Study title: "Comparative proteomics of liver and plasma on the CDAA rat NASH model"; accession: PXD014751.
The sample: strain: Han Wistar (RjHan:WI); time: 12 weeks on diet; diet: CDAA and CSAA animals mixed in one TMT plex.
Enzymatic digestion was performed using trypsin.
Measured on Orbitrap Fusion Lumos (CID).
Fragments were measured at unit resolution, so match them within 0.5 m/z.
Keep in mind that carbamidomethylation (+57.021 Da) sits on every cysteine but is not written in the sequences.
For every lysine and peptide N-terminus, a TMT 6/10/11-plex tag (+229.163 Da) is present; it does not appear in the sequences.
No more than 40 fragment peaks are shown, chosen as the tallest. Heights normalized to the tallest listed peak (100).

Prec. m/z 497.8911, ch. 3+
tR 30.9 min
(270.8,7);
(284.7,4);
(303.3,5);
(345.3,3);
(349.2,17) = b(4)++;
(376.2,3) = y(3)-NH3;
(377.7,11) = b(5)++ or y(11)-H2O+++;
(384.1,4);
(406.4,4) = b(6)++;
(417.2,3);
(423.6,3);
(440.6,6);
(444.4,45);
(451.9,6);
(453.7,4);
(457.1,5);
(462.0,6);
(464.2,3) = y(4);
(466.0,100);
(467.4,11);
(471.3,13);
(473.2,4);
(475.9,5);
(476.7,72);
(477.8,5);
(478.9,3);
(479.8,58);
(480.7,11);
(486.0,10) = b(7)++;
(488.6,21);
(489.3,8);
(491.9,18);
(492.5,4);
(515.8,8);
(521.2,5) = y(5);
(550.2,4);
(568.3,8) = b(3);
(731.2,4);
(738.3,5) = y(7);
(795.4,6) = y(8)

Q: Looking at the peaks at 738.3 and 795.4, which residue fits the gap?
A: Gap of 57.1 observed, consistent with residue mass 57.0 for glycine (G).

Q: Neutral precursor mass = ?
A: 1490.651 Da = 3 × (m/z − 1.00728).

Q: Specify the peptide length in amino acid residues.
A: Residue count: 12.

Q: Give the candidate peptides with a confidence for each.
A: {"NSHEGGCGAAM[+15.9949]R": 0.99}

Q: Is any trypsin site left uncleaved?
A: The peptide contains none.

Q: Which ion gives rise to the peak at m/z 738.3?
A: It is y(7) at m/z 738.3: the last 7 residues (GCGAAMR), charge 1+.

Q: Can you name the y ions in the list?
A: y4, y5, y7 and y8.

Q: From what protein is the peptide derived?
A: ADP-ribosylhydrolase ARH1 (Adprh, Q02589), residues 128 to 139.